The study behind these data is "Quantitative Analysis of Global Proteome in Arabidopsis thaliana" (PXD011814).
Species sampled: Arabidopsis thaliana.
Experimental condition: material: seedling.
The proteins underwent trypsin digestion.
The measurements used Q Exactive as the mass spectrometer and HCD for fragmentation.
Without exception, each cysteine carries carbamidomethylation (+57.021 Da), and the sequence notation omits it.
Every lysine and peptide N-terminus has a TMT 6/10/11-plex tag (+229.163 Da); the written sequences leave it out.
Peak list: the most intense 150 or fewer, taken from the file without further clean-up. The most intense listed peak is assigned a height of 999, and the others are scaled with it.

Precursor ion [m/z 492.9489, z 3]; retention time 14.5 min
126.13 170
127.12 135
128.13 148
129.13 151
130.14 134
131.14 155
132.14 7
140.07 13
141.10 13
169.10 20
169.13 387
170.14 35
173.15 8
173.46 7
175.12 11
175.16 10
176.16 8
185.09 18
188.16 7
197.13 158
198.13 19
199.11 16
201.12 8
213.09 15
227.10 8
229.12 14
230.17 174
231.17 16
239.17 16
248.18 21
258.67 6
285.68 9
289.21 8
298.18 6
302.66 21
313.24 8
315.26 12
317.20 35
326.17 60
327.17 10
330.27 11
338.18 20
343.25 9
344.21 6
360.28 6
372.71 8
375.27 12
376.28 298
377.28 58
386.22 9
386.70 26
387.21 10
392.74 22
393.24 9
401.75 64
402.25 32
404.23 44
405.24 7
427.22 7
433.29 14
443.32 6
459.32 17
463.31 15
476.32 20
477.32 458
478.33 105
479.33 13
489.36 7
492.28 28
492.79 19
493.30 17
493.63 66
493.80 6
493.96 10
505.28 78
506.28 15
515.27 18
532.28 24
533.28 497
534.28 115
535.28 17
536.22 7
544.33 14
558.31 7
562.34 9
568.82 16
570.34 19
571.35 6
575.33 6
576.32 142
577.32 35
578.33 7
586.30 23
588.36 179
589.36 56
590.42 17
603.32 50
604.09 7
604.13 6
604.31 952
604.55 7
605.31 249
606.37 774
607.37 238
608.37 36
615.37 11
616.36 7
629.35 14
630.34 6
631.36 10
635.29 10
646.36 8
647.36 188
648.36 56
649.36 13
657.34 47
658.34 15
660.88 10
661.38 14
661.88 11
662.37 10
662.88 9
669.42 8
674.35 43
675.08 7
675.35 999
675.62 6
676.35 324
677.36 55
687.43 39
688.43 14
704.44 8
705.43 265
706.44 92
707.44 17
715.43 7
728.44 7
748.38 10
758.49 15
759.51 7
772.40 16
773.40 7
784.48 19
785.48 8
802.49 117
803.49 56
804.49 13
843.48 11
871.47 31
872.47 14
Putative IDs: {"SSEAAPVETK": 0.99}
Elemental formula: C58[13C]8H111N13[15N]2O22 | Error: +0.8 ppm | Explained intensity: 90%
Annotated peaks:
  376.28 y1
  477.32 y2
  239.17 y2(2+)
  606.37 y3
  705.43 y4
  802.49 y5
  401.75 y5(2+)
  317.20 b1
  404.23 b2
  533.28 b3
  604.31 b4
  675.35 b5
  772.40 b6
  871.47 b7
  459.32 y2-H2O
  588.36 y3-H2O
  687.43 y4-H2O
  344.21 y4-H2O(2+)
  784.48 y5-H2O
  392.74 y5-H2O(2+)
  386.22 b2-H2O
  515.27 b3-H2O
  586.30 b4-H2O
  657.34 b5-H2O
  289.21 a1
  505.28 a3
  576.32 a4
  647.36 a5
  843.48 a7
  141.10 internal AP-CO
  169.10 internal AP
  169.13 internal PV-CO
  197.13 internal PV
  201.12 internal VE-CO
  229.12 internal VE
  326.17 internal PVE
  427.22 internal PVET
  230.17 whole tag
  126.13 tag reporter
  127.12 tag reporter
  128.13 tag reporter
  129.13 tag reporter
  130.14 tag reporter
  131.14 tag reporter
  132.14 tag reporter M+1
  170.14 internal PV-CO M+1
  198.13 internal PV M+1
  231.17 whole tag M+1
  327.17 internal PVE M+1
  377.28 y1 M+1
  393.24 y5-H2O(2+) M+1
  402.25 y5(2+) M+1
  405.24 b2 M+1
  478.33 y2 M+1
  479.33 y2 M+2
  506.28 a3 M+1
  534.28 b3 M+1
  535.28 b3 M+2
  577.32 a4 M+1
  578.33 a4 M+2
  589.36 y3-H2O M+1
  605.31 b4 M+1
  607.37 y3 M+1
  608.37 y3 M+2
  648.36 a5 M+1
  649.36 a5 M+2
  658.34 b5-H2O M+1
  676.35 b5 M+1
  677.36 b5 M+2
  688.43 y4-H2O M+1
  706.44 y4 M+1
  707.44 y4 M+2
  773.40 b6 M+1
  785.48 y5-H2O M+1
  803.49 y5 M+1
  804.49 y5 M+2
  872.47 b7 M+1